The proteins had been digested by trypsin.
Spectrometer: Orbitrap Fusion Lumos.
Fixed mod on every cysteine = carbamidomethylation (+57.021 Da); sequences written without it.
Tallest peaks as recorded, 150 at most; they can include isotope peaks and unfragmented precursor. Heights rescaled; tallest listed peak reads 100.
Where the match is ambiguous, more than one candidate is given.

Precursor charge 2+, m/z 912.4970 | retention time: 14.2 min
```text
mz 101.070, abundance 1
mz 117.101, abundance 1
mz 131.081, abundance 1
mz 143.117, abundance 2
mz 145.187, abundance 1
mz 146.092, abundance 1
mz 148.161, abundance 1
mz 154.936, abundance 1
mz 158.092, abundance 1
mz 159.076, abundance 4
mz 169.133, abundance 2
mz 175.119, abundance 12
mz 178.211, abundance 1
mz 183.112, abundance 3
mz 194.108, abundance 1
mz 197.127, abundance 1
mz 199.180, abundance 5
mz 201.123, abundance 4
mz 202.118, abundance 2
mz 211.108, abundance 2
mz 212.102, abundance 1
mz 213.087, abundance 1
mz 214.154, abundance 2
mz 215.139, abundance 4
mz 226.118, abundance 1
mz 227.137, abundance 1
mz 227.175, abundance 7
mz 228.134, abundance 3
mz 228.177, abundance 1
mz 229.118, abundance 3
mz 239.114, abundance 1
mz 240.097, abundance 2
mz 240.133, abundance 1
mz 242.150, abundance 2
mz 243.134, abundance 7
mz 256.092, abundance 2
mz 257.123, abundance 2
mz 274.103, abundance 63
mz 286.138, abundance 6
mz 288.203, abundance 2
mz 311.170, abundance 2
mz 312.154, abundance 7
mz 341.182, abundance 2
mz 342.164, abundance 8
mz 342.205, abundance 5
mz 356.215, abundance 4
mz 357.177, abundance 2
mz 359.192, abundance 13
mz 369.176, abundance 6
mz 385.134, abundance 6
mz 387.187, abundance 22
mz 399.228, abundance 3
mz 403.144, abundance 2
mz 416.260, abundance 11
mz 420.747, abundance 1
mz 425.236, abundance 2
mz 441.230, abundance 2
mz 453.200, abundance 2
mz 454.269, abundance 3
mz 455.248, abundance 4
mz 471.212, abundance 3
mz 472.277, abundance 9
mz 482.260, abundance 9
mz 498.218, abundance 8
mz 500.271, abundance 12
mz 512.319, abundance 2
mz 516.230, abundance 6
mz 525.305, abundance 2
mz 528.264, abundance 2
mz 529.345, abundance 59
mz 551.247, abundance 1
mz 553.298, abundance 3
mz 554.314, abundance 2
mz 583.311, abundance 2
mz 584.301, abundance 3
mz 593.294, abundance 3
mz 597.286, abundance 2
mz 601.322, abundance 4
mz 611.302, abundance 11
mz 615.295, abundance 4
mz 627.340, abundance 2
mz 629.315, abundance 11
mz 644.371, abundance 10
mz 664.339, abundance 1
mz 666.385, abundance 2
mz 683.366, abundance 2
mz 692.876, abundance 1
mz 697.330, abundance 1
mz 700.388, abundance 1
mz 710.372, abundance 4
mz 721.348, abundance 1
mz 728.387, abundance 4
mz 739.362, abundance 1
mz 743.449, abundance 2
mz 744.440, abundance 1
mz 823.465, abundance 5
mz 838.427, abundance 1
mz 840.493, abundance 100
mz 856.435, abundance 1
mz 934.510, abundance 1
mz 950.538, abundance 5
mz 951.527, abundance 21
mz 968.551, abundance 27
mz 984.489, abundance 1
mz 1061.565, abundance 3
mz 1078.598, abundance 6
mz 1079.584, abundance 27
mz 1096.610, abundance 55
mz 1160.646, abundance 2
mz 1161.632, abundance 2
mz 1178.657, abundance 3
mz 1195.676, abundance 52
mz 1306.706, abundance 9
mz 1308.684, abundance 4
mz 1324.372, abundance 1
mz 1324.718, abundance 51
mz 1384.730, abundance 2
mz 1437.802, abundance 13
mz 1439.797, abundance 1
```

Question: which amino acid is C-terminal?
R, that is, arginine.

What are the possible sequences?
TGDLLEVQQPVDLGALR, probability 0.99

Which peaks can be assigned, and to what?
y8 at 840.493; b3 at 274.103; y5 at 529.345; y10 at 1096.610; y11 at 1195.676; y12 at 1324.718; y10-NH3 at 1079.584; y9 at 968.551; b4 at 387.187; y9-NH3 at 951.527; y13 at 1437.802; a4 at 359.192; y1 at 175.119; b5 at 500.271; b6 at 629.315; y4 at 416.260; b6-H2O at 611.302; y6 at 644.371; b5-H2O at 482.260; y12-H2O at 1306.706; a5 at 472.277; internal-LE at 243.134; internal-LL at 227.175; internal-PVD at 312.154; y10-H2O at 1078.598; internal-GDL at 286.138; b4-H2O at 369.176; y9-H2O at 950.538; y8-NH3 at 823.465; internal-LL-CO at 199.180; internal-DLL at 342.205; internal-DL-CO at 201.123; internal-LLE at 356.215; b7 at 728.387; a6 at 601.322; b2 at 159.076; b7-H2O at 710.372; internal-LE-CO at 215.139; internal-DL at 229.118; internal-VQ at 228.134; y11-NH3 at 1178.657; internal-PVDLGA at 553.298; internal-LGA at 242.150; y2 at 288.203; internal-EVQ at 357.177; internal-QQ at 257.123; b3-H2O at 256.092; y6-NH3 at 627.340; internal-PVDL at 425.236; internal-PV-CO at 169.133; y5-NH3 at 512.319; a7 at 700.388; y1-NH3 at 158.092; y8^2 at 420.747; internal-QP at 226.118; b9 at 984.489; imm(Q) at 101.070; a2 at 131.081; internal-PV at 197.127; b8 at 856.435; internal-LL 13C at 228.177; b8-H2O at 838.427